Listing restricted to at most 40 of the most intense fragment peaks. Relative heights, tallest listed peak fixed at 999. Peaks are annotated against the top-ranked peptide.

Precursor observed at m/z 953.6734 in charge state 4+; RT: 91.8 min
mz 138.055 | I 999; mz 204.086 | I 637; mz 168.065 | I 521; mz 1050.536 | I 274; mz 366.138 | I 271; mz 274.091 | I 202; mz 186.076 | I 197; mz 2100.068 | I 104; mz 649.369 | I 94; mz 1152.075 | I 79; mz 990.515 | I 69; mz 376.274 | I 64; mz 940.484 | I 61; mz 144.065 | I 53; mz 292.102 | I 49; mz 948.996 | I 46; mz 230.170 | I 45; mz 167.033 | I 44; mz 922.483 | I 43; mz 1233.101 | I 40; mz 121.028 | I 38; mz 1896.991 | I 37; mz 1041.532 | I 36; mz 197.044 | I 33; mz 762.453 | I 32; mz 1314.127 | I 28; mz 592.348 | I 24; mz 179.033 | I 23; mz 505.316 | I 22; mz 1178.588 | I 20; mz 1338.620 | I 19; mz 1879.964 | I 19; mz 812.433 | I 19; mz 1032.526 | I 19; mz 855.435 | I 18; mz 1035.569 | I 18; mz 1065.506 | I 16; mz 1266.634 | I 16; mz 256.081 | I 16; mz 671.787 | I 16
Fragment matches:
| m/z | ion |
|---|---|
| 138.055 | oxonium HexNAc fragment |
| 204.086 | oxonium HexNAc |
| 168.065 | oxonium HexNAc-2H2O |
| 1050.536 | Y1(2+) |
| 366.138 | oxonium HexHexNAc |
| 274.091 | oxonium NeuAc-H2O |
| 186.076 | oxonium HexNAc-H2O |
| 2100.068 | Y1 |
| 649.369 | y4 |
| 1152.075 | Y2(2+) |
| 376.274 | y1 |
| 144.065 | oxonium HexNAc fragment |
| 292.102 | oxonium NeuAc |
| 948.996 | Y0(2+) |
| 230.170 | whole tag |
| 922.483 | y6 |
| 1233.101 | Y3(2+) |
| 1896.991 | Y0 |
| 762.453 | y5 |
| 1314.127 | Y4(2+) |
| 592.348 | y3 |
| 505.316 | y2 |
| 1035.569 | y7 |
| 1266.634 | y9 |
Rank 1: (tmt)-N(HexNAc4Hex5NeuAc1)SSLC(cam)ALC(cam)IGSEK(tmt) with an M+1 precursor, fairly high, 90%
Mods: a TMT 6/10/11-plex tag on the N-terminus, an N-glycan of composition HexNAc4Hex5NeuAc1 on N1, carbamidomethylation on C5, carbamidomethylation on C8 and a TMT 6/10/11-plex tag on K13 | Theoretical neutral mass: 3809.6621 Da | Bonds covered: 8 of 12 | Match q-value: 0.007 | Source protein: Serotransferrin (TF, Q29443) | Organism: Bos taurus | Precursor neutral mass: 3810.664 Da (M+1 peak) | Order not fixed by the main ion series: N1-L4, C5-A6

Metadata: The sample was sourced from Homo sapiens. Conditions of this sample: material: cells; medium: IMDM with GlutaMAX and 10% fetal bovine serum; extract: pSer/pThr phosphopeptides (Ti4+-IMAC). Protein digestion was performed with trypsin. MS2 spectra: HCD, acquired on Q Exactive Plus.